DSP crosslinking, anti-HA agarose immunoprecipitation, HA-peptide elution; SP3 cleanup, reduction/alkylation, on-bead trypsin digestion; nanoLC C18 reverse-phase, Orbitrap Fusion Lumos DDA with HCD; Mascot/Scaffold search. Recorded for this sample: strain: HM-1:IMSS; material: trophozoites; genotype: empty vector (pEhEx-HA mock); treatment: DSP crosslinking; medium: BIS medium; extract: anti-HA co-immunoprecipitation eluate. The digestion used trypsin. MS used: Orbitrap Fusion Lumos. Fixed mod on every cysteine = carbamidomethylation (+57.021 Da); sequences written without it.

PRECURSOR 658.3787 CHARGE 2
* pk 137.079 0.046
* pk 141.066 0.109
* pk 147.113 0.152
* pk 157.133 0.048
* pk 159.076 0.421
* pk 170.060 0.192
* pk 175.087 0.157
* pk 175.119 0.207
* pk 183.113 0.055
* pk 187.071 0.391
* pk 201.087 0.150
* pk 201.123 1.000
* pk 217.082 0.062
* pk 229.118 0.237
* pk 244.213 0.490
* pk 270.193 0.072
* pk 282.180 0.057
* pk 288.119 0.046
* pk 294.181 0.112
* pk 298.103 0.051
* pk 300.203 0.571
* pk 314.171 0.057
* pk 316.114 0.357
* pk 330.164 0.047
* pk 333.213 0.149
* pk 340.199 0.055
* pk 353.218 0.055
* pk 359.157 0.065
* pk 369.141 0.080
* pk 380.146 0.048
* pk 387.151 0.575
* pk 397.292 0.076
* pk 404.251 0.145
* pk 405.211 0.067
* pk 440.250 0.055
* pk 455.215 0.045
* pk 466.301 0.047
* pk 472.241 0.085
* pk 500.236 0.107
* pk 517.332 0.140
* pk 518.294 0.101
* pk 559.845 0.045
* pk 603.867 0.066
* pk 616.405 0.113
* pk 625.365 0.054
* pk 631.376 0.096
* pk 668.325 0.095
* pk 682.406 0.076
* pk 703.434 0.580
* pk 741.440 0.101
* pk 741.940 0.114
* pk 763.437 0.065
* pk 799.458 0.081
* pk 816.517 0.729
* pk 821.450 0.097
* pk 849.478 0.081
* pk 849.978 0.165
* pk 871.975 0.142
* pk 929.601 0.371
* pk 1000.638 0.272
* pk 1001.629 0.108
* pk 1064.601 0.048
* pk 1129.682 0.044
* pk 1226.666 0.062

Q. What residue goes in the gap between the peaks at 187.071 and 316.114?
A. Gap of 129.043 observed, consistent with residue mass 129.043 for glutamate (E).

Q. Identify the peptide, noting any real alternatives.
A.
#1 GEEIIKEIKEK (prob. 0.98)

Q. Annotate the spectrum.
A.
147.113: y1
404.251: y3
517.332: y4
1000.638: y8
1129.682: y9
187.071: b2
316.114: b3
298.103: b3-H2O
159.076: a2
288.119: a3

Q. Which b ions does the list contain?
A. b2 and b3.